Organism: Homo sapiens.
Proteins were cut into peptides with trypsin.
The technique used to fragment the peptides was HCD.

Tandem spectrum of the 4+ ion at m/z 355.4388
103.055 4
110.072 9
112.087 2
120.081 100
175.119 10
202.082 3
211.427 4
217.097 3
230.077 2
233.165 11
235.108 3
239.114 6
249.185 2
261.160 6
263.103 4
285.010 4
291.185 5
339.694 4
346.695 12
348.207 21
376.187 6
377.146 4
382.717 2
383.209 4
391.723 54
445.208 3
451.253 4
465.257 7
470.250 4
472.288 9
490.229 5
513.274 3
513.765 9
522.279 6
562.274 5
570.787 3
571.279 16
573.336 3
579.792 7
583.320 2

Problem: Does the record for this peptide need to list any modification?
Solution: No.

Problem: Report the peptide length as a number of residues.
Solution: Peptide length = 11 residues.

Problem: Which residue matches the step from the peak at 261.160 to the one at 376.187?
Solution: The residue mass of aspartate (D) is 115.027, which matches the gap of 115.027.

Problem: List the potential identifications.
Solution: IFDNFSNLHRR
Estimated confidence: high, 99%

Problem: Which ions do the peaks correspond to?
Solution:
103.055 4 ?
110.072 9 imm. H
112.087 2 imm. R-NH3
120.081 100 imm. F
175.119 10 y1
202.082 3 int SN
211.427 4 ?
217.097 3 int FS-H2O
230.077 2 int DN
233.165 11 a2
235.108 3 int FS
239.114 6 ?
249.185 2 ?
261.160 6 b2
263.103 4 int FD
285.010 4 ?
291.185 5 y4²⁺
339.694 4 y5-NH3²⁺
346.695 12 ?
348.207 21 y5²⁺
376.187 6 b3
377.146 4 int FDN
382.717 2 y6-H2O²⁺
383.209 4 y6-NH3²⁺
391.723 54 y6²⁺
445.208 3 ?
451.253 4 y3-NH3
465.257 7 y7²⁺
470.250 4 ?
472.288 9 ?
490.229 5 b4
513.274 3 y8-H2O²⁺
513.765 9 y8-NH3²⁺
522.279 6 y8²⁺
562.274 5 ?
570.787 3 y9-H2O²⁺
571.279 16 y9-NH3²⁺
573.336 3 ?
579.792 7 y9²⁺
583.320 2 ?

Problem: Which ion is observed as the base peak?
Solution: For m/z 120.081, the assignment is imm. F: the immonium ion of phenylalanine.